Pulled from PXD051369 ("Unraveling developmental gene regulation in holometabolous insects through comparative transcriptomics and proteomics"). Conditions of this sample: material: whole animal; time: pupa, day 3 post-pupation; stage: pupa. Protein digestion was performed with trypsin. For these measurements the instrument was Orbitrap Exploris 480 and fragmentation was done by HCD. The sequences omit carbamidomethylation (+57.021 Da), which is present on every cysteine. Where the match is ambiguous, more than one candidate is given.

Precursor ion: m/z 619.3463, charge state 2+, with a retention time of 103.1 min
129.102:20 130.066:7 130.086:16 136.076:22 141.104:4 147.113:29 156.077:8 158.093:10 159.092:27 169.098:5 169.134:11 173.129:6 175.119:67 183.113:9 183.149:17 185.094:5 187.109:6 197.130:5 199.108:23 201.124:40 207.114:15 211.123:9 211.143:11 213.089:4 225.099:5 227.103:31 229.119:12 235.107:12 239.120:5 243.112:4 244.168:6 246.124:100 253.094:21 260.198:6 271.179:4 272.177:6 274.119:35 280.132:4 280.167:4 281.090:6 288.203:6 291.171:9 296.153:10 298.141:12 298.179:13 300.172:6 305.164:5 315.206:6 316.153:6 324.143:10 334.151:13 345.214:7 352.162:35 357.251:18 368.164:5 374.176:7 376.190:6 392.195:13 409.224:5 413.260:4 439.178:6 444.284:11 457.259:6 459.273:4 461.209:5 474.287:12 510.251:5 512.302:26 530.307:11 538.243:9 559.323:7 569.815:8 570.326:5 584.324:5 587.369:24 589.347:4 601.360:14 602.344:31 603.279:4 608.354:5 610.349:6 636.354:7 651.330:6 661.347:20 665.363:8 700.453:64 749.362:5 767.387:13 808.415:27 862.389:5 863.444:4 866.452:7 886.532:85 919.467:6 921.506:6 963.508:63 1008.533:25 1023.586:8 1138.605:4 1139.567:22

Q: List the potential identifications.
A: VDHWLLWLR
Assignment confidence: very high

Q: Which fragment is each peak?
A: 175.12 -> y1, 288.20 -> y2, 474.29 -> y3, 587.37 -> y4, 700.45 -> y5, 886.53 -> y6, 1023.59 -> y7, 512.30 -> y7²⁺, 1138.61 -> y8, 569.82 -> y8²⁺, 352.16 -> b3, 538.24 -> b4, 651.33 -> b5, 158.09 -> y1-NH3, 271.18 -> y2-NH3, 457.26 -> y3-NH3, 334.15 -> b3-H2O, 187.11 -> a2, 510.25 -> a4, 610.35 -> p-H2O²⁺, 159.09 -> immonium W

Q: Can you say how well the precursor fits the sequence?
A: The deviation from the calculated m/z of 619.3457 is +1.0 ppm.

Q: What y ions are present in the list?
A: y1, y2, y3, y4, y5, y6, y7 and y8.